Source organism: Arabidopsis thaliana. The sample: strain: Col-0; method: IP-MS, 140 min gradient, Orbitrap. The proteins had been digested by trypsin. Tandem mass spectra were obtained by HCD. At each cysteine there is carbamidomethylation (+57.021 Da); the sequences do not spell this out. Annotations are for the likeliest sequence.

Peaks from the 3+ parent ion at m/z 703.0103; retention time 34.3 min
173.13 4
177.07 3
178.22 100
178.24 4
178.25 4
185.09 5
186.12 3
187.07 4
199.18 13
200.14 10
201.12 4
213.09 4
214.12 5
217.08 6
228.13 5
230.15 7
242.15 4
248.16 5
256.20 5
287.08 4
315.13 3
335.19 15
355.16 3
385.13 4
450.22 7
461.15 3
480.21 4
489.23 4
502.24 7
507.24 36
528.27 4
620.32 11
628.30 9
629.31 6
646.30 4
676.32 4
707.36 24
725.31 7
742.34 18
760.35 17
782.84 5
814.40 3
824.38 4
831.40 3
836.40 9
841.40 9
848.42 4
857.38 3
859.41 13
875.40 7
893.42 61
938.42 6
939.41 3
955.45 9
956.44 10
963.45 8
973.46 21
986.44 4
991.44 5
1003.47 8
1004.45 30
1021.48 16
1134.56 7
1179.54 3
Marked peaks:
173.13 SI-CO internal
186.12 KG internal
187.07 GE internal
200.14 NI-CO internal
201.12 SI internal
213.09 b2-H2O
214.12 NV internal
217.08 ES internal
228.13 NI internal
230.15 y2-H2O
242.15 IQ internal
248.16 y2
315.13 QGE internal
335.19 y3
450.22 y4
489.23 y5-H2O
502.24 y10-H2O++
507.24 y5
620.32 y6
628.30 b6-H2O
646.30 b6
707.36 y7
742.34 b7-H2O
760.35 b7
836.40 y8
841.40 b8-H2O
859.41 b8
875.40 y9-H2O
893.42 y9
955.45 b9-H2O
956.44 b9-NH3
973.46 b9
1003.47 y10-H2O
1004.45 y10-NH3
1021.48 y10
1134.56 y11
Peptide candidates: {"ETTKGENVNIQGESIGDSTK": 0.99}
Molecular formula: C85H143N25O37 | Precursor error: +0.7 ppm | Explained intensity: 65% | Bonds covered: 13 of 19 | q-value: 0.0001 | Observed mass: 2106.009 Da | Order taken from the database: E1-E6, T19-K20